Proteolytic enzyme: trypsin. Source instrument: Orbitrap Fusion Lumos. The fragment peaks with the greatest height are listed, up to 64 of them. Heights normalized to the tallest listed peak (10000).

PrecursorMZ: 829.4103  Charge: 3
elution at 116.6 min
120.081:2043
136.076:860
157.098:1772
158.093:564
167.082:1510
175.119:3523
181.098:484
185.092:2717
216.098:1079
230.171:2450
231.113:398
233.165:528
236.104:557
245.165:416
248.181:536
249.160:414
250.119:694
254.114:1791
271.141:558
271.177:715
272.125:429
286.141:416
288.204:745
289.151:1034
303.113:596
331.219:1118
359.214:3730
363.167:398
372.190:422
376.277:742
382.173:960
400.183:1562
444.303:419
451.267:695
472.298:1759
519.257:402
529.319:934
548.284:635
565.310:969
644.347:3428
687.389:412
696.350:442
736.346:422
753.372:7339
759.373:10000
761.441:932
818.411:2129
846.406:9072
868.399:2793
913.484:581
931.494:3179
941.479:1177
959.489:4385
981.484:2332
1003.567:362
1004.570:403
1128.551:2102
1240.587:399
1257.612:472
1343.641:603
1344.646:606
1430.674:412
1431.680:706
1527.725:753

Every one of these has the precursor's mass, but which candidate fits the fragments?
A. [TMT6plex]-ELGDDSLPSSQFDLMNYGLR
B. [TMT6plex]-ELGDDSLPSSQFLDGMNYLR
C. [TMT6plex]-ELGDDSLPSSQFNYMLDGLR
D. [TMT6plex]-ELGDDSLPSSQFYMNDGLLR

Choice B, [TMT6plex]-ELGDDSLPSSQFLDGMNYLR.

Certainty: confident
Annotated peaks: immonium F = 120.081, immonium Y = 136.076, internal-PS-CO = 157.098, y1-NH3 = 158.093, internal-PS-H2O = 167.082, y1 = 175.119, internal-PS = 185.092, internal-SQ = 216.098, cleaved tag = 230.171, internal-PSS-H2O = 254.114, y2-NH3 = 271.177, internal-PSS = 272.125, internal-LGD = 286.141, y2 = 288.204, internal-GMN = 303.113, a1 = 331.219, b1 = 359.214, internal-SQF = 363.167, internal-PSSQ = 400.183, a2 = 444.303, y3 = 451.267, b2 = 472.298, b3 = 529.319, y4-NH3 = 548.284, y4 = 565.310, b4 = 644.347, y5 = 696.350, y6-NH3 = 736.346, y6 = 753.372, b5 = 759.373, a6 = 818.411, b6 = 846.406, y7 = 868.399, a7 = 931.494, b7-H2O = 941.479, b7 = 959.489, y8 = 981.484, y9 = 1128.551, y11 = 1343.641, y11 isotope = 1344.646, y12 = 1430.674, y12 isotope = 1431.680, y13 = 1527.725